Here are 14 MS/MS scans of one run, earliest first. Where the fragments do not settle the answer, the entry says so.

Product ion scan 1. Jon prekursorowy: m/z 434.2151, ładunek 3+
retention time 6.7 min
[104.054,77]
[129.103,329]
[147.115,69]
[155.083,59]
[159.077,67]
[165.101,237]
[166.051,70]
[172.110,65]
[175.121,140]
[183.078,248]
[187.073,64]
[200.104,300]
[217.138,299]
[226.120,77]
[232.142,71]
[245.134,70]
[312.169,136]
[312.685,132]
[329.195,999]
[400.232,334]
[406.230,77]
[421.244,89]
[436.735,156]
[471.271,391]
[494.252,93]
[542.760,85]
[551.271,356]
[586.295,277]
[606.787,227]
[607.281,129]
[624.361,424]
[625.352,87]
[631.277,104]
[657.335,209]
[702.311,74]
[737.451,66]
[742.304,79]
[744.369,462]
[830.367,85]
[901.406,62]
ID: AQNDKSADAAPGR 0.99
Explained intensity: 71%
Bonds covered: 11 of 12
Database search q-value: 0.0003
Protein: Cytochrome C (C3Y92_05095, A0A4P6HHP7)
Peptide ends: one end was not made by the enzyme
Fragment ions:
[104.054,77] <unknown>
[129.103,329] <unknown>
[147.115,69] <unknown>
[155.083,59] <PG internal>
[159.077,67] <SA internal>
[165.101,237] <y3^2>
[166.051,70] <unknown>
[172.110,65] <a2>
[175.121,140] <y1>
[183.078,248] <b2-NH3>
[187.073,64] <AD internal>
[200.104,300] <b2>
[217.138,299] <unknown>
[226.120,77] <APG internal>
[232.142,71] <y2>
[245.134,70] <unknown>
[312.169,136] <y3-NH3>
[312.685,132] <unknown>
[329.195,999] <y3>
[400.232,334] <y4>
[406.230,77] <unknown>
[421.244,89] <unknown>
[436.735,156] <y9^2>
[471.271,391] <y5>
[494.252,93] <y10^2>
[542.760,85] <y11-NH3^2>
[551.271,356] <y11^2>
[586.295,277] <y6>
[606.787,227] <y12-NH3^2>
[607.281,129] <unknown>
[624.361,424] <unknown>
[625.352,87] <unknown>
[631.277,104] <unknown>
[657.335,209] <y7>
[702.311,74] <unknown>
[737.451,66] <unknown>
[742.304,79] <unknown>
[744.369,462] <y8>
[830.367,85] <b8>
[901.406,62] <b9>

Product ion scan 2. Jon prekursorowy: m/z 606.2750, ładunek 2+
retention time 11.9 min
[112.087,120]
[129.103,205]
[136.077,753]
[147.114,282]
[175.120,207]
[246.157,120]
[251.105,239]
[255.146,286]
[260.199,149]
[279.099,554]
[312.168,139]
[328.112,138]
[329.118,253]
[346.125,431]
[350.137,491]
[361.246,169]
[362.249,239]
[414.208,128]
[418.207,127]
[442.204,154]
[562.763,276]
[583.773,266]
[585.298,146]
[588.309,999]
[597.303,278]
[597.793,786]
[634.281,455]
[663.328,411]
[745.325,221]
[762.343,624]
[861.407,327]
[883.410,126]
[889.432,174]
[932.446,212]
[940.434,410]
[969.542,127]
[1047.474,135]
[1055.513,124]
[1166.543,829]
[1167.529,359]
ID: YDAVQSEEGGR selected as M+1 0.99
Explained intensity: 37%
Bonds covered: 7 of 10
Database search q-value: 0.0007
Protein: NarL family transcriptional regulator (C3Y92_16665, A0A4P6HNF1)
Fragment ions:
[112.087,120] <imm(R-NH3)>
[129.103,205] <unknown>
[136.077,753] <imm(Y)>
[147.114,282] <unknown>
[175.120,207] <y1>
[246.157,120] <unknown>
[251.105,239] <a2>
[255.146,286] <unknown>
[260.199,149] <unknown>
[279.099,554] <b2>
[312.168,139] <unknown>
[328.112,138] <unknown>
[329.118,253] <unknown>
[346.125,431] <SEE internal>
[350.137,491] <b3>
[361.246,169] <unknown>
[362.249,239] <unknown>
[414.208,128] <unknown>
[418.207,127] <y4>
[442.204,154] <unknown>
[562.763,276] <unknown>
[583.773,266] <unknown>
[585.298,146] <unknown>
[588.309,999] <unknown>
[597.303,278] <unknown>
[597.793,786] <unknown>
[634.281,455] <y6>
[663.328,411] <unknown>
[745.325,221] <unknown>
[762.343,624] <y7>
[861.407,327] <y8>
[883.410,126] <unknown>
[889.432,174] <unknown>
[932.446,212] <y9>
[940.434,410] <unknown>
[969.542,127] <unknown>
[1047.474,135] <y10>
[1055.513,124] <unknown>
[1166.543,829] <unknown>
[1167.529,359] <unknown>

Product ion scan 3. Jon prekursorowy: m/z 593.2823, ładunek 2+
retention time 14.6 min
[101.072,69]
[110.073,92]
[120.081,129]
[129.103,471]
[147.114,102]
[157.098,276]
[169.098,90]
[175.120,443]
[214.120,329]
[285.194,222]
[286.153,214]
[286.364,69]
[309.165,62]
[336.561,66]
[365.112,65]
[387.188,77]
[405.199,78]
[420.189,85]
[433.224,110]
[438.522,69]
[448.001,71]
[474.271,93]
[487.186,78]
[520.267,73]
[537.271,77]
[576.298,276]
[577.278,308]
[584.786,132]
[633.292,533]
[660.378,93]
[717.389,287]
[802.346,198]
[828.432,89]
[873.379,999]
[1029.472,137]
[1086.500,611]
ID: VGGVAH(+15.99)PM(+15.99)EEK 0.65; alternatively VGGVAHP(+15.99)M(+15.99)EEK 0.05; alternatively something else 0.30
Same sequence; the site is what is uncertain.
Fragment ions, taking the likeliest candidate:
[101.072,69] <unknown>
[110.073,92] <imm(H)>
[120.081,129] <unknown>
[129.103,471] <a2>
[147.114,102] <y1>
[157.098,276] <b2>
[169.098,90] <unknown>
[175.120,443] <unknown>
[214.120,329] <b3>
[285.194,222] <unknown>
[286.153,214] <unknown>
[286.364,69] <unknown>
[309.165,62] <unknown>
[336.561,66] <unknown>
[365.112,65] <unknown>
[387.188,77] <y3-H2O>
[405.199,78] <y3>
[420.189,85] <unknown>
[433.224,110] <unknown>
[438.522,69] <unknown>
[448.001,71] <unknown>
[474.271,93] <unknown>
[487.186,78] <unknown>
[520.267,73] <unknown>
[537.271,77] <unknown>
[576.298,276] <unknown>
[577.278,308] <unknown>
[584.786,132] <unknown>
[633.292,533] <unknown>
[660.378,93] <unknown>
[717.389,287] <unknown>
[802.346,198] <y6>
[828.432,89] <unknown>
[873.379,999] <y7>
[1029.472,137] <y9>
[1086.500,611] <y10>

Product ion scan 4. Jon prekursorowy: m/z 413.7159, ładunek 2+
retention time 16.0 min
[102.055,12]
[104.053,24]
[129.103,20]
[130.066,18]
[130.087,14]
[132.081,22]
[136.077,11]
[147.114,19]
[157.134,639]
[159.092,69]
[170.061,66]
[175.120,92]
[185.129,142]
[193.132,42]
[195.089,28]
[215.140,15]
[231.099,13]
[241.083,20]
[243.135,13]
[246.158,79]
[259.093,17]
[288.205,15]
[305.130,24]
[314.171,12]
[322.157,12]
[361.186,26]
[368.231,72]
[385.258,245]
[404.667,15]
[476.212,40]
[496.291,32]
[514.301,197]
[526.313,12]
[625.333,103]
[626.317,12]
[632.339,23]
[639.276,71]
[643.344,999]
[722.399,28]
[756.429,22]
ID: unassigned

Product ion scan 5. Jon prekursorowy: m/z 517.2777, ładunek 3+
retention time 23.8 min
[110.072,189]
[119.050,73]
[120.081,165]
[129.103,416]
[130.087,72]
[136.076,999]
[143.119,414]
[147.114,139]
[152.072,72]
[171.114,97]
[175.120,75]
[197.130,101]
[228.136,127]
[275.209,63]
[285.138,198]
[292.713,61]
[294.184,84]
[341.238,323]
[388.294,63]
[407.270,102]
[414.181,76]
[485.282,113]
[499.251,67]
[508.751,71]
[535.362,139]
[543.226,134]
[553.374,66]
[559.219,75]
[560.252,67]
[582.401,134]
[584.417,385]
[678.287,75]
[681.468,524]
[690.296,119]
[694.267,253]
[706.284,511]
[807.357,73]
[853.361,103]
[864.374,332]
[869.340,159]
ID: none found

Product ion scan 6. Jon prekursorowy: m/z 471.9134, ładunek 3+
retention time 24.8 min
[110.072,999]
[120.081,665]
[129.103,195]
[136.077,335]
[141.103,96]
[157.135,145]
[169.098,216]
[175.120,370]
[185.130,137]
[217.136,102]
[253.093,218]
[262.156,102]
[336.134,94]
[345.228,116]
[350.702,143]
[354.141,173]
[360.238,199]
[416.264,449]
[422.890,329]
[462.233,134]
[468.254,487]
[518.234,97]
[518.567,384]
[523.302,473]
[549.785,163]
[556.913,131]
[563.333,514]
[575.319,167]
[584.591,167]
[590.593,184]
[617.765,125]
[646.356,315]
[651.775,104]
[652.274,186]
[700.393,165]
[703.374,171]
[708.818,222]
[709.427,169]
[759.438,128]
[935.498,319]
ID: FPAYPESVYGKR 0.85; alternatively something else 0.15
Explained intensity: 36%
Bonds covered: 6 of 11
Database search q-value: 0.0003
Protein: Ribonucleoside-diphosphate reductase (C3Y92_19175, A0A4P6HQG1)
Peptide ends: one end was not made by the enzyme
Fragment ions:
[110.072,999] <unknown>
[120.081,665] <imm(F)>
[129.103,195] <unknown>
[136.077,335] <imm(Y)>
[141.103,96] <unknown>
[157.135,145] <unknown>
[169.098,216] <unknown>
[175.120,370] <y1>
[185.130,137] <unknown>
[217.136,102] <a2>
[253.093,218] <unknown>
[262.156,102] <y4^2>
[336.134,94] <unknown>
[345.228,116] <unknown>
[350.702,143] <unknown>
[354.141,173] <unknown>
[360.238,199] <y3>
[416.264,449] <unknown>
[422.890,329] <y11^3>
[462.233,134] <unknown>
[468.254,487] <y8^2>
[518.234,97] <unknown>
[518.567,384] <unknown>
[523.302,473] <y4>
[549.785,163] <y9^2>
[556.913,131] <unknown>
[563.333,514] <unknown>
[575.319,167] <unknown>
[584.591,167] <unknown>
[590.593,184] <unknown>
[617.765,125] <unknown>
[646.356,315] <unknown>
[651.775,104] <unknown>
[652.274,186] <unknown>
[700.393,165] <unknown>
[703.374,171] <unknown>
[708.818,222] <unknown>
[709.427,169] <unknown>
[759.438,128] <unknown>
[935.498,319] <y8>

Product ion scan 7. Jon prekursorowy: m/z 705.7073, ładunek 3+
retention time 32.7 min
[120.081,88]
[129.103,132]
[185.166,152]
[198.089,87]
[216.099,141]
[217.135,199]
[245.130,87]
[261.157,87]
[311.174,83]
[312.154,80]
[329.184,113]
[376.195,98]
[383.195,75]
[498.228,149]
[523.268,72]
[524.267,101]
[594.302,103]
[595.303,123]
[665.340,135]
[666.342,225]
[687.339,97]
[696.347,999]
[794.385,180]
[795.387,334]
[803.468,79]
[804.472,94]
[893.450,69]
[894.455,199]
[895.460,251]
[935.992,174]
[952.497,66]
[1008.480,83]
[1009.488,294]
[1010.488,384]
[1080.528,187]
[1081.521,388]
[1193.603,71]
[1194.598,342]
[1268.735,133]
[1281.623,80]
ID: PFAGGGQMTPAEKLQDLINK 0.55; alternatively something else 0.45
Fragment ions:
[120.081,88] <imm(F)>
[129.103,132] <y1-H2O>
[185.166,152] <unknown>
[198.089,87] <unknown>
[216.099,141] <unknown>
[217.135,199] <a2>
[245.130,87] <b2>
[261.157,87] <y2>
[311.174,83] <unknown>
[312.154,80] <unknown>
[329.184,113] <unknown>
[376.195,98] <unknown>
[383.195,75] <unknown>
[498.228,149] <unknown>
[523.268,72] <unknown>
[524.267,101] <unknown>
[594.302,103] <unknown>
[595.303,123] <unknown>
[665.340,135] <unknown>
[666.342,225] <unknown>
[687.339,97] <unknown>
[696.347,999] <unknown>
[794.385,180] <unknown>
[795.387,334] <unknown>
[803.468,79] <unknown>
[804.472,94] <unknown>
[893.450,69] <unknown>
[894.455,199] <unknown>
[895.460,251] <unknown>
[935.992,174] <y18^2>
[952.497,66] <unknown>
[1008.480,83] <unknown>
[1009.488,294] <unknown>
[1010.488,384] <unknown>
[1080.528,187] <unknown>
[1081.521,388] <unknown>
[1193.603,71] <unknown>
[1194.598,342] <unknown>
[1268.735,133] <y11>
[1281.623,80] <unknown>

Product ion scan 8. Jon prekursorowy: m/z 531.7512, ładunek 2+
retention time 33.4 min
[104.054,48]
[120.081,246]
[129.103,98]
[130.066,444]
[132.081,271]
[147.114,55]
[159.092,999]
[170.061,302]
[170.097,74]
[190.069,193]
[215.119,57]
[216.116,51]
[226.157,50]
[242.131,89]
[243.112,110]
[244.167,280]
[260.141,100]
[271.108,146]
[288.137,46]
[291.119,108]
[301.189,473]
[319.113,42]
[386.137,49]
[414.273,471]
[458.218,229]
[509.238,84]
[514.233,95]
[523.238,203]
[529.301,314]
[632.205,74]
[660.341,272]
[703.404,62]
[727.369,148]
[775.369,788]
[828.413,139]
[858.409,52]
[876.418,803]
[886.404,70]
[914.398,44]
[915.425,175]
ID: WTDMDLGPK 0.99
Explained intensity: 60%
Bonds covered: 8 of 8
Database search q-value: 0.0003
Protein: Heterodisulfide reductase subunit C (C3Y92_00555, A0A4P6HL63)
Peptide ends: one end was not made by the enzyme
Fragment ions:
[104.054,48] <imm(M)>
[120.081,246] <unknown>
[129.103,98] <y1-H2O>
[130.066,444] <unknown>
[132.081,271] <unknown>
[147.114,55] <y1>
[159.092,999] <imm(W)>
[170.061,302] <unknown>
[170.097,74] <unknown>
[190.069,193] <unknown>
[215.119,57] <unknown>
[216.116,51] <unknown>
[226.157,50] <y2-H2O>
[242.131,89] <unknown>
[243.112,110] <unknown>
[244.167,280] <y2>
[260.141,100] <a2>
[271.108,146] <unknown>
[288.137,46] <b2>
[291.119,108] <unknown>
[301.189,473] <y3>
[319.113,42] <unknown>
[386.137,49] <unknown>
[414.273,471] <y4>
[458.218,229] <unknown>
[509.238,84] <unknown>
[514.233,95] <unknown>
[523.238,203] <precursor-NH3^2>
[529.301,314] <y5>
[632.205,74] <unknown>
[660.341,272] <y6>
[703.404,62] <unknown>
[727.369,148] <unknown>
[775.369,788] <y7>
[828.413,139] <unknown>
[858.409,52] <y8-H2O>
[876.418,803] <y8>
[886.404,70] <unknown>
[914.398,44] <unknown>
[915.425,175] <unknown>

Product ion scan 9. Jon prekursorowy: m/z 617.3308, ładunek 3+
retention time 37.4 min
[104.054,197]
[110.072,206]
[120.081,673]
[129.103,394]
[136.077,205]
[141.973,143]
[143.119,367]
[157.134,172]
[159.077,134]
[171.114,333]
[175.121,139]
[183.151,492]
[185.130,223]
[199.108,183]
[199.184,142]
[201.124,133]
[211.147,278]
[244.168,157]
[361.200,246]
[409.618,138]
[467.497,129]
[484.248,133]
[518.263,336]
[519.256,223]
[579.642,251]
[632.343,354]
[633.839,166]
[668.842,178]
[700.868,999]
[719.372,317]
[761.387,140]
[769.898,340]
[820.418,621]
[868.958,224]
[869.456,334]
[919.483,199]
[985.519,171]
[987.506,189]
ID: LPTTTAGLEAAAVLTGEGR and a sodium ion in place of a proton (+21.982 Da), position not fixed by the fragments 0.40; alternatively something else 0.60
Fragment ions:
[104.054,197] <unknown>
[110.072,206] <unknown>
[120.081,673] <unknown>
[129.103,394] <unknown>
[136.077,205] <unknown>
[141.973,143] <unknown>
[143.119,367] <unknown>
[157.134,172] <unknown>
[159.077,134] <unknown>
[171.114,333] <unknown>
[175.121,139] <y1>
[183.151,492] <a2>
[185.130,223] <unknown>
[199.108,183] <unknown>
[199.184,142] <unknown>
[201.124,133] <unknown>
[211.147,278] <b2>
[244.168,157] <unknown>
[361.200,246] <unknown>
[409.618,138] <unknown>
[467.497,129] <unknown>
[484.248,133] <unknown>
[518.263,336] <unknown>
[519.256,223] <y5>
[579.642,251] <unknown>
[632.343,354] <y6>
[633.839,166] <unknown>
[668.842,178] <y14^2>
[700.868,999] <unknown>
[719.372,317] <y15^2>
[761.387,140] <y16-NH3^2>
[769.898,340] <y16^2>
[820.418,621] <y17^2>
[868.958,224] <y18^2>
[869.456,334] <y18^2 13C>
[919.483,199] <unknown>
[985.519,171] <unknown>
[987.506,189] <unknown>

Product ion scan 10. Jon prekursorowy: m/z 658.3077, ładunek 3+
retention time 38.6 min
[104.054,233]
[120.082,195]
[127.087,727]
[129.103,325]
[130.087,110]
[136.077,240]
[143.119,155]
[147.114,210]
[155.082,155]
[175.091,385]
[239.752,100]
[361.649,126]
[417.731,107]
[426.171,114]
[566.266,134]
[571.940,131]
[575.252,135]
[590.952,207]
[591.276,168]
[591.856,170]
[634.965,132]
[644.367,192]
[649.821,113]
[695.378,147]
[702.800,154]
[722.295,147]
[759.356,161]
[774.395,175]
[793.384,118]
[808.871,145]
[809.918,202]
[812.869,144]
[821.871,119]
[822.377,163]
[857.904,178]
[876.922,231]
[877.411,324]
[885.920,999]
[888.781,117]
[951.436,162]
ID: AMGPVIDELANEYTGQVK and a calcium ion in place of two protons (+37.947 Da), position not fixed by the fragments 0.40; alternatively something else 0.60
Fragment ions:
[104.054,233] <imm(M)>
[120.082,195] <unknown>
[127.087,727] <GP-CO internal>
[129.103,325] <y1-H2O>
[130.087,110] <y1-NH3>
[136.077,240] <imm(Y)>
[143.119,155] <unknown>
[147.114,210] <y1>
[155.082,155] <GP internal>
[175.091,385] <a2>
[239.752,100] <unknown>
[361.649,126] <unknown>
[417.731,107] <unknown>
[426.171,114] <unknown>
[566.266,134] <unknown>
[571.940,131] <y15^3>
[575.252,135] <unknown>
[590.952,207] <y16^3>
[591.276,168] <unknown>
[591.856,170] <unknown>
[634.965,132] <unknown>
[644.367,192] <unknown>
[649.821,113] <unknown>
[695.378,147] <y6>
[702.800,154] <y12^2>
[722.295,147] <b7>
[759.356,161] <y13^2>
[774.395,175] <unknown>
[793.384,118] <unknown>
[808.871,145] <y14^2>
[809.918,202] <unknown>
[812.869,144] <unknown>
[821.871,119] <unknown>
[822.377,163] <unknown>
[857.904,178] <unknown>
[876.922,231] <y16-H2O^2>
[877.411,324] <y16-NH3^2>
[885.920,999] <y16^2>
[888.781,117] <unknown>
[951.436,162] <y17^2>

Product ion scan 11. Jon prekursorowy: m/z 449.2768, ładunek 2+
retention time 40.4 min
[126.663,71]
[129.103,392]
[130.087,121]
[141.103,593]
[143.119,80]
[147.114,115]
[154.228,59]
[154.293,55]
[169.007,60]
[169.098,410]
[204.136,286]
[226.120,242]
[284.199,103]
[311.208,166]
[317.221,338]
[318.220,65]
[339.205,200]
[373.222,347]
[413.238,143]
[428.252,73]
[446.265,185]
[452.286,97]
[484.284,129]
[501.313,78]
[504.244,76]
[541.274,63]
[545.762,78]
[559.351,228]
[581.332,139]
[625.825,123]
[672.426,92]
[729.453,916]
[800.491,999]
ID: PAGLIELGK 0.99
Explained intensity: 80%
Bonds covered: 8 of 8
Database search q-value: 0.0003
Protein: L-threonine dehydrogenase (C3Y92_00550, A0A4P6HFU0)
Peptide ends: one end was not made by the enzyme
Fragment ions:
[126.663,71] <unknown>
[129.103,392] <y1-H2O>
[130.087,121] <y1-NH3>
[141.103,593] <a2>
[143.119,80] <unknown>
[147.114,115] <y1>
[154.228,59] <unknown>
[154.293,55] <unknown>
[169.007,60] <unknown>
[169.098,410] <b2>
[204.136,286] <y2>
[226.120,242] <b3>
[284.199,103] <GLI internal>
[311.208,166] <a4>
[317.221,338] <y3>
[318.220,65] <unknown>
[339.205,200] <b4>
[373.222,347] <unknown>
[413.238,143] <unknown>
[428.252,73] <y4-H2O>
[446.265,185] <y4>
[452.286,97] <b5>
[484.284,129] <unknown>
[501.313,78] <unknown>
[504.244,76] <unknown>
[541.274,63] <unknown>
[545.762,78] <unknown>
[559.351,228] <y5>
[581.332,139] <b6>
[625.825,123] <unknown>
[672.426,92] <y6>
[729.453,916] <y7>
[800.491,999] <y8>

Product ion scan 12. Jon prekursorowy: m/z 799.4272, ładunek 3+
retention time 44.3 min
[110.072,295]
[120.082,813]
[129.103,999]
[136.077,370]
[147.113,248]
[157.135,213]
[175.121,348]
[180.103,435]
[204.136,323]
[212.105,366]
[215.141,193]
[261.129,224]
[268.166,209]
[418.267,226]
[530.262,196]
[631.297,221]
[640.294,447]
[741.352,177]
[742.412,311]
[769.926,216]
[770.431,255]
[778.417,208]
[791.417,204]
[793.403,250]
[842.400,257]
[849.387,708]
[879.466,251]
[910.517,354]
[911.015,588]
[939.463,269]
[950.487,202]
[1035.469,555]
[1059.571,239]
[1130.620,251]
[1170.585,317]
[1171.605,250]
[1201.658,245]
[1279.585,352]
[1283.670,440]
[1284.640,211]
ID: LM(+15.99)NSNPALAAILGYAHPDELLR selected as M+1 0.85; alternatively something else 0.15
Explained intensity: 35%
Bonds covered: 9 of 21
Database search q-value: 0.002
Protein: histidine kinase (C3Y92_10030, A0A4P6HKR5)
Fragment ions:
[110.072,295] <imm(H)>
[120.082,813] <unknown>
[129.103,999] <unknown>
[136.077,370] <imm(Y)>
[147.113,248] <unknown>
[157.135,213] <unknown>
[175.121,348] <y1>
[180.103,435] <unknown>
[204.136,323] <unknown>
[212.105,366] <unknown>
[215.141,193] <unknown>
[261.129,224] <b2>
[268.166,209] <unknown>
[418.267,226] <unknown>
[530.262,196] <unknown>
[631.297,221] <unknown>
[640.294,447] <unknown>
[741.352,177] <unknown>
[742.412,311] <y6>
[769.926,216] <y14^2>
[770.431,255] <y14^2 13C>
[778.417,208] <unknown>
[791.417,204] <unknown>
[793.403,250] <precursor-NH3^3>
[842.400,257] <unknown>
[849.387,708] <unknown>
[879.466,251] <y7>
[910.517,354] <y17^2>
[911.015,588] <y17^2 13C>
[939.463,269] <unknown>
[950.487,202] <y8>
[1035.469,555] <unknown>
[1059.571,239] <y20-NH3^2>
[1130.620,251] <unknown>
[1170.585,317] <y10>
[1171.605,250] <unknown>
[1201.658,245] <unknown>
[1279.585,352] <unknown>
[1283.670,440] <y11>
[1284.640,211] <unknown>

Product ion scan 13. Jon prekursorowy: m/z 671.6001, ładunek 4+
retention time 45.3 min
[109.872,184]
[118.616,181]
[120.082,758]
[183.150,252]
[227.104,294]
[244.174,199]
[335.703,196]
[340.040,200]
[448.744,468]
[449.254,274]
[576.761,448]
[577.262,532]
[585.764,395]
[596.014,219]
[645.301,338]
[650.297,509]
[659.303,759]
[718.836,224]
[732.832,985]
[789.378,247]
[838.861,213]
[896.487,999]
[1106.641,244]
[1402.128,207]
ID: RPN(+0.98)GYHDIDTFFLPLPEPADVLR 0.75; alternatively something else 0.25
Fragment ions:
[109.872,184] <unknown>
[118.616,181] <unknown>
[120.082,758] <imm(F)>
[183.150,252] <unknown>
[227.104,294] <PE internal>
[244.174,199] <unknown>
[335.703,196] <y6^2>
[340.040,200] <unknown>
[448.744,468] <y8^2>
[449.254,274] <unknown>
[576.761,448] <b10-H2O^2>
[577.262,532] <b10-NH3^2>
[585.764,395] <b10^2>
[596.014,219] <unknown>
[645.301,338] <unknown>
[650.297,509] <b11-H2O^2>
[659.303,759] <b11^2>
[718.836,224] <unknown>
[732.832,985] <b12^2>
[789.378,247] <b13^2>
[838.861,213] <unknown>
[896.487,999] <y8>
[1106.641,244] <y10>
[1402.128,207] <unknown>

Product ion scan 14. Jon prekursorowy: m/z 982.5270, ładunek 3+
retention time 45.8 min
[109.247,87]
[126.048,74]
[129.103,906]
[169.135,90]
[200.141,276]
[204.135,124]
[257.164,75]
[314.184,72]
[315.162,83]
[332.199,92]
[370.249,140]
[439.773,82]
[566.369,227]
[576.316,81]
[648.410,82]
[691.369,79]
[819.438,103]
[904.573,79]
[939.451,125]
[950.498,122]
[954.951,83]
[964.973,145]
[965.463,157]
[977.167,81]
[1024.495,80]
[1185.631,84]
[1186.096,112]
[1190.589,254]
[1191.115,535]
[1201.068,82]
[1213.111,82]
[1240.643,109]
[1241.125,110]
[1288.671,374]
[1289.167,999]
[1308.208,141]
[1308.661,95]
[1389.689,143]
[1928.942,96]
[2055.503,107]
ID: LGAKPVPLQLPIGSEDNFTGVVDMIQGK with a sodium ion in place of a proton (+21.982 Da) (unlocalised) 0.40; alternatively something else 0.60
Fragment ions:
[109.247,87] <unknown>
[126.048,74] <unknown>
[129.103,906] <y1-H2O>
[169.135,90] <unknown>
[200.141,276] <unknown>
[204.135,124] <y2>
[257.164,75] <GAK internal>
[314.184,72] <y3-H2O>
[315.162,83] <y3-NH3>
[332.199,92] <y3>
[370.249,140] <b4>
[439.773,82] <unknown>
[566.369,227] <b6>
[576.316,81] <y5>
[648.410,82] <PVPLQL internal>
[691.369,79] <unknown>
[819.438,103] <b16^2>
[904.573,79] <b9>
[939.451,125] <unknown>
[950.498,122] <unknown>
[954.951,83] <unknown>
[964.973,145] <y18^2>
[965.463,157] <unknown>
[977.167,81] <unknown>
[1024.495,80] <unknown>
[1185.631,84] <b23^2>
[1186.096,112] <unknown>
[1190.589,254] <y22^2>
[1191.115,535] <unknown>
[1201.068,82] <unknown>
[1213.111,82] <unknown>
[1240.643,109] <unknown>
[1241.125,110] <unknown>
[1288.671,374] <y24^2>
[1289.167,999] <y24^2 13C>
[1308.208,141] <unknown>
[1308.661,95] <y12>
[1389.689,143] <unknown>
[1928.942,96] <y18>
[2055.503,107] <unknown>

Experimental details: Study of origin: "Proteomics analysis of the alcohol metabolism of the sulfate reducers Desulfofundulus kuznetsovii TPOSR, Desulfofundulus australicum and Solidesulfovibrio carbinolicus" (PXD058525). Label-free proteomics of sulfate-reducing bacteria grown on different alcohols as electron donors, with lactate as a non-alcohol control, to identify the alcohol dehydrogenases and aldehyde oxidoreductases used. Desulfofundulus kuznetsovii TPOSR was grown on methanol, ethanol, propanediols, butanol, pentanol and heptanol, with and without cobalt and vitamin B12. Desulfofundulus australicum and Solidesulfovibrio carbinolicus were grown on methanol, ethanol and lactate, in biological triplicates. Mid-exponential cells pelleted, sonicated, reduced (DTT), urea-denatured, acrylamide-alkylated, protein aggregation capture on magnetic beads, on-bead trypsin digestion, C8 cleanup; label-free nLC-MS/MS on Orbitrap Exploris 480. Experimental condition: material: cells; genotype: wild type; treatment: electron donor: methanol; dose: 20 mM; medium: sulfate basal medium with cobalt and vitamin B12; time: mid-exponential phase. Cleaved with trypsin. Measured on Orbitrap Exploris 480 (HCD).